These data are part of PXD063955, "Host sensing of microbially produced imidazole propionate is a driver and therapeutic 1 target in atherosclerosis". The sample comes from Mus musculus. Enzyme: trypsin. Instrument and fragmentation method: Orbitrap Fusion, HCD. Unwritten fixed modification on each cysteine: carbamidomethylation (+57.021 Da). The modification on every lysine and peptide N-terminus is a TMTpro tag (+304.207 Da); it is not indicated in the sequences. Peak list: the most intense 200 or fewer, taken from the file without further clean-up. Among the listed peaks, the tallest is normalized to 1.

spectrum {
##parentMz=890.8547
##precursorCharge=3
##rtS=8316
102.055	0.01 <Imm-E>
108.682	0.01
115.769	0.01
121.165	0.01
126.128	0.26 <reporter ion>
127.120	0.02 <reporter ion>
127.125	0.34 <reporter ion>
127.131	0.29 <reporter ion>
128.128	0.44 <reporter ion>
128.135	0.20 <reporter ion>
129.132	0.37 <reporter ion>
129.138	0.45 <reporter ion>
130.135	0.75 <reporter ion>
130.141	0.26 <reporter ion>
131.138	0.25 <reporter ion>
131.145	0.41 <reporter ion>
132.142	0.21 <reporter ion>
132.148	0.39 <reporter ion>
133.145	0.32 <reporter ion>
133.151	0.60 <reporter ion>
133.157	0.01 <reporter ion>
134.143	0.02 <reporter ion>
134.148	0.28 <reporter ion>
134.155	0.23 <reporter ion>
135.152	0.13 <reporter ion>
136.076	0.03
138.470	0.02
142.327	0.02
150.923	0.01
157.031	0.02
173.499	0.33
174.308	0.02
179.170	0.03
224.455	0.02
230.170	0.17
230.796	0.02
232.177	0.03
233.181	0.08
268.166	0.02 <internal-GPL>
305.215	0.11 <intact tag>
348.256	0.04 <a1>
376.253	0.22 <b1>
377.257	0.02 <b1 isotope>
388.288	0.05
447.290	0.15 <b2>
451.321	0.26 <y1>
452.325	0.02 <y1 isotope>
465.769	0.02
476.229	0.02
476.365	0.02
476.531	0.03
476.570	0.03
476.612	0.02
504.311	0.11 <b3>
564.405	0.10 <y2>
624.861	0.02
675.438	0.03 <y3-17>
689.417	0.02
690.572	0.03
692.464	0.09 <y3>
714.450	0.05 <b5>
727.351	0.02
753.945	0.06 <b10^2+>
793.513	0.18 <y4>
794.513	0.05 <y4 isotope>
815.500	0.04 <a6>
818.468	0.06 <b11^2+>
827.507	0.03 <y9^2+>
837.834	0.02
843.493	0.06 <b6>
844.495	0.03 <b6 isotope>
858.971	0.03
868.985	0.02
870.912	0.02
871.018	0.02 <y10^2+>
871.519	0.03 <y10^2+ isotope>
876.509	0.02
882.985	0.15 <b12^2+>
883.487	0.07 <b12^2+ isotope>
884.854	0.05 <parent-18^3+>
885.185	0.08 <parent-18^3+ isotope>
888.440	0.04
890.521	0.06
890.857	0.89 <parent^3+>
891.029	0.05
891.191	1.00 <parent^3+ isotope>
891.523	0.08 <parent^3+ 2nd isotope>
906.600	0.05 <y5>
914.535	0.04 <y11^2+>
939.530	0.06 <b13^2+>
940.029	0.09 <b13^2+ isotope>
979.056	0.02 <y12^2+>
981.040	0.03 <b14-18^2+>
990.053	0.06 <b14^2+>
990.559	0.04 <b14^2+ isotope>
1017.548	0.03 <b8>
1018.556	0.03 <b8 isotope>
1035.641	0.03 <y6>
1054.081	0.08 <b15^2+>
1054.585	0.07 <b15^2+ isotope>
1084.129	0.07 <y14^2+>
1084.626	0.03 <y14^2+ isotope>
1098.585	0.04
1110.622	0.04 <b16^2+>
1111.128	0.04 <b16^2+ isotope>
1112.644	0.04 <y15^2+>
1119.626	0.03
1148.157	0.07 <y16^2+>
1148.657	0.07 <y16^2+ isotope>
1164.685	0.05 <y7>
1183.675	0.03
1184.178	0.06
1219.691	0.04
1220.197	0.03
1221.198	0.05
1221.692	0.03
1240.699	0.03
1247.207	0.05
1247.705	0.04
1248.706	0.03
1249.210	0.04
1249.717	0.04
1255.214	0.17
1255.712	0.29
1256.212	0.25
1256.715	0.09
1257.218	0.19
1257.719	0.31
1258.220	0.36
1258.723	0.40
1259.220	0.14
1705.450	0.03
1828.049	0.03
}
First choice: AAGPLESSGKEEITQLK
Conf.: confident
Calculated mass: 2669.5421 Da
Mass error: +0.1 ppm
Explained intensity: 73%
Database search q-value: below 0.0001
Taxon: Mus musculus
Order taken from the database: P4-L5, G9-K10